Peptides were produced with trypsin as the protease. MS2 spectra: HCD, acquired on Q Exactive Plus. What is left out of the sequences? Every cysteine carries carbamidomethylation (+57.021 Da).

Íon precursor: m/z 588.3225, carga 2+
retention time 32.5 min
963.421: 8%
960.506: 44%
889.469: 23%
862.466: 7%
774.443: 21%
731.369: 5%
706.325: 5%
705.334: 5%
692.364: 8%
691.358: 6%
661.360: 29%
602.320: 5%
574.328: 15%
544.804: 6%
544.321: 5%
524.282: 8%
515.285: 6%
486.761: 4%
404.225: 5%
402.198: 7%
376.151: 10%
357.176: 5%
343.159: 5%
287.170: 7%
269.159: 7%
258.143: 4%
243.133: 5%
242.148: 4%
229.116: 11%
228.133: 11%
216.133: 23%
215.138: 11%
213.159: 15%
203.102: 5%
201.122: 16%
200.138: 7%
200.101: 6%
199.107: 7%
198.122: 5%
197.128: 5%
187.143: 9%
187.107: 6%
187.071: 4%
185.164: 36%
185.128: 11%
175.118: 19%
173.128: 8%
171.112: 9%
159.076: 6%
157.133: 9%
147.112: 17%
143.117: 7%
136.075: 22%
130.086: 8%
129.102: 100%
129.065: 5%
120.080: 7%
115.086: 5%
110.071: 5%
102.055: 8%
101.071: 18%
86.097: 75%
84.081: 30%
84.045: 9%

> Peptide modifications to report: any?
No modification to report.

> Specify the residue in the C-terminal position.
Arginine, written R.

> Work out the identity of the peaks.
| m/z | ion |
|---|---|
| 175.118 | y(1) +R |
| 404.225 | y(4) +TGA |
| 574.328 | y(6) +GI |
| 661.360 | y(7) +S |
| 774.443 | y(8) +L |
| 889.469 | y(9) +D |
| 960.506 | y(10) +A |
| 544.804 | y(11)²⁺ +K |
| 216.133 | b(2) +SK |
| 287.170 | b(3) +A |
| 402.198 | b(4) +D |
| 515.285 | b(5) +L |
| 198.122 | b(2)-H2O |
| 199.107 | b(2)-NH3 |
| 269.159 | b(3)-H2O |
| 258.143 | internal LSG |
| 84.081 | Imm-K-NH3 |
| 86.097 | Imm-L/I |

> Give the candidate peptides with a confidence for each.
SKADLSGITGAR (almost certain)

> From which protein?
Alpha-1-antichymotrypsin (SERPINA3, P01011), residues 339 to 350.

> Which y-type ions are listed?
y1, y4, y6, y7, y8, y9, y10 and y11.

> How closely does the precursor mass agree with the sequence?
Calculated m/z: 588.3226; error: -0.1 ppm.